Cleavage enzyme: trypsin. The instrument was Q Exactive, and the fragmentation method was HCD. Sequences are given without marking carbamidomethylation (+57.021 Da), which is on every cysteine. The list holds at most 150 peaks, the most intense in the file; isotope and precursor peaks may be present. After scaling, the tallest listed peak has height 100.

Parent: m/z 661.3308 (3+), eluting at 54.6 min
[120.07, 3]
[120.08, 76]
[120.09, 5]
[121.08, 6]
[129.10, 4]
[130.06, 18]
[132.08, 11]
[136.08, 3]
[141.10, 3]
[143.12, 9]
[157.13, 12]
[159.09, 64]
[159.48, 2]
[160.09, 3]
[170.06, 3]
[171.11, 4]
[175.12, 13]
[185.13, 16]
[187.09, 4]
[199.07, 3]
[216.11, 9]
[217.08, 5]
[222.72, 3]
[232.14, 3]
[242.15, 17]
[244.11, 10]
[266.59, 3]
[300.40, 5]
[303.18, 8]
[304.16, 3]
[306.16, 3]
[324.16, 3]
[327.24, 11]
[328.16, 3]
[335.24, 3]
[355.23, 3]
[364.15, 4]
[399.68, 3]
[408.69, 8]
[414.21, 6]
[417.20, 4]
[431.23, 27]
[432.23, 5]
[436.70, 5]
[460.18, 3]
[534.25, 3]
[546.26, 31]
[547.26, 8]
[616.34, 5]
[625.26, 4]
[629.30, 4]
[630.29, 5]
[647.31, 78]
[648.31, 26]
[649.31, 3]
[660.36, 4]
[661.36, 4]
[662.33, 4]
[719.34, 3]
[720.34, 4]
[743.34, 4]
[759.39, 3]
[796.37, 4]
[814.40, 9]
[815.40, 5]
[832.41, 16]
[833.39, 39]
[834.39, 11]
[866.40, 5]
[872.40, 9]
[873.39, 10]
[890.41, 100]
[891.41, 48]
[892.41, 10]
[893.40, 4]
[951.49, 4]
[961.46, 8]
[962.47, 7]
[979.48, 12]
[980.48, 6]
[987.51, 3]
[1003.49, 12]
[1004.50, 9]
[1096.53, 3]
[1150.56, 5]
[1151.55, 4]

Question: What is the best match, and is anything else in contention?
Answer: LAGIGGFSEFLGWTDQQR - 99%

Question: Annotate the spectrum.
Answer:
mz,ion
120.08,imm. F
121.08,imm. F isotope
143.12,int(GI-CO)
157.13,a2
159.09,imm. W
160.09,imm. W isotope
171.11,int(GI)
175.12,y1
185.13,b2
199.07,int(SE-H2O)
216.11,int(GW-CO)
217.08,int(SE)
242.15,b3
244.11,int(GW)
303.18,y2
324.16,y5 2+
327.24,a4
355.23,b4
364.15,int(FSE)
408.69,y6-NH3 2+
414.21,y3-NH3
417.20,y6 2+
431.23,y3
436.70,y7-H2O 2+
546.26,y4
547.26,y4 isotope
616.34,b7
629.30,y5-H2O
630.29,y5-NH3
647.31,y5
648.31,y5 isotope
814.40,b9-H2O
832.41,b9
833.39,y6
834.39,y6 isotope
872.40,y7-H2O
890.41,y7
891.41,y7 isotope
892.41,y7 2nd isotope
951.49,a10
961.46,b10-H2O
962.47,b10-H2O isotope
979.48,b10
980.48,b10 isotope
1003.49,y8
1004.50,y8 isotope
1150.56,y9

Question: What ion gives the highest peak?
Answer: m/z 890.41: y7, the last 7 residues (GWTDQQR), charge 1+.

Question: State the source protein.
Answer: Rhodanese-like domain-containing protein 11, chloroplastic (STR11, Q0WWT7), residues 230 to 247 (not unique: other genes encoding it, 2).